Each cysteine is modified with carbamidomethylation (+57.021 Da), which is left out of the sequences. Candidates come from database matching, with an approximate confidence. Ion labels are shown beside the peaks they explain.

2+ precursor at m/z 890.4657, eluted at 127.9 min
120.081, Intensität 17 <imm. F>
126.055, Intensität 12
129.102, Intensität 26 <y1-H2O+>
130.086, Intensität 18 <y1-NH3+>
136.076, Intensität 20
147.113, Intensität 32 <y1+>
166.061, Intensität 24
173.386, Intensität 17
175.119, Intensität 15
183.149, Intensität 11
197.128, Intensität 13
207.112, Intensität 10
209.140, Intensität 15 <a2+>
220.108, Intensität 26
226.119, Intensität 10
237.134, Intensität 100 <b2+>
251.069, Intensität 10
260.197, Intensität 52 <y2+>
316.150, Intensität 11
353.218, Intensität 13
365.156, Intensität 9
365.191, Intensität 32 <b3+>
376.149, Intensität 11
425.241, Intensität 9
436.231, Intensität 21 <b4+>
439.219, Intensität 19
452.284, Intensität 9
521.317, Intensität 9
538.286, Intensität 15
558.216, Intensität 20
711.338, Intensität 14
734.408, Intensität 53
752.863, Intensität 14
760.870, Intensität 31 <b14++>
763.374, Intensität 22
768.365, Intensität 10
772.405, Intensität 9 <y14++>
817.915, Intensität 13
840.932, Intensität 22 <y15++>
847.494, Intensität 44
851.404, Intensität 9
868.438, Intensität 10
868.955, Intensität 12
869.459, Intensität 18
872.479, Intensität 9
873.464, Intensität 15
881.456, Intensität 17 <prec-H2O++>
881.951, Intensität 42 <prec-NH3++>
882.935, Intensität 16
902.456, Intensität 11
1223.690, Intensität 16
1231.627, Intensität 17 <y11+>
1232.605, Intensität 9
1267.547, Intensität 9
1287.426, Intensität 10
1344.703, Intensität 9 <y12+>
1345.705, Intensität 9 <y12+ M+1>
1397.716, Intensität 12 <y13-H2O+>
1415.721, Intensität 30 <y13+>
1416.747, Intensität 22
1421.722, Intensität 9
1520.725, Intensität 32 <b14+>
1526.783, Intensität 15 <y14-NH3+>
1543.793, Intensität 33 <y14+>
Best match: VHQALTEVAISSFDIK, carrying a sodium ion in place of a proton (+21.982 Da) at an undetermined site (40%); alternatively something else (60%)

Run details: The sample: organism: human gut microbiota; material: fecal microbes (stool). Digestion was done with trypsin. Run on Orbitrap Fusion, fragmented with HCD.